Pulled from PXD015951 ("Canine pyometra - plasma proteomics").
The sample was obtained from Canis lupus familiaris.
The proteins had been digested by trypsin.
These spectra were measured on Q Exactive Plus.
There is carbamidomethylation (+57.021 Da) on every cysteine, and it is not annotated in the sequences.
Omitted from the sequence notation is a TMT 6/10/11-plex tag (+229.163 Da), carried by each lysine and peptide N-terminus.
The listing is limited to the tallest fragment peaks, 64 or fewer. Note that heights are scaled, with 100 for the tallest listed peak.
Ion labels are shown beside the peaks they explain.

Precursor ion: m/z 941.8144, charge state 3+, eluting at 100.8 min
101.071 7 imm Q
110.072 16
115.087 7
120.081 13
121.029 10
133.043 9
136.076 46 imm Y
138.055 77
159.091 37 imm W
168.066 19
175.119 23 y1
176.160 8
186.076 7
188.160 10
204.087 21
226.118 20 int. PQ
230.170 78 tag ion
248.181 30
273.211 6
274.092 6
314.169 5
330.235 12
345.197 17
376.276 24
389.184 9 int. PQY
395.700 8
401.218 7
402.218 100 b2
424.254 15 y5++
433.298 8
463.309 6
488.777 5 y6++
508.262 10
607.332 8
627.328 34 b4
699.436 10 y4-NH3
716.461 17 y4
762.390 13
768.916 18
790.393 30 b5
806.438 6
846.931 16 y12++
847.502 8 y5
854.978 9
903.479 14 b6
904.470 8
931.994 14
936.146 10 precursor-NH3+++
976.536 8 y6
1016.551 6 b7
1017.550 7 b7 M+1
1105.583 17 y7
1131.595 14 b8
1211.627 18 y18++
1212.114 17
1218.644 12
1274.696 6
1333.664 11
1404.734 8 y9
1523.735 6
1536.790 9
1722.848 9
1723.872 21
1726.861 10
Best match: GDPQYLLDSNSWIEEMPSKR - 90%
Calculated monoisotopic mass: 2822.4315 Da | Error: -3.6 ppm | Explained intensity: 52% | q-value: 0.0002 | Order not shown by the fragments: G1-D2, P3-Q4, S9-S11, W12-I13, P17-K19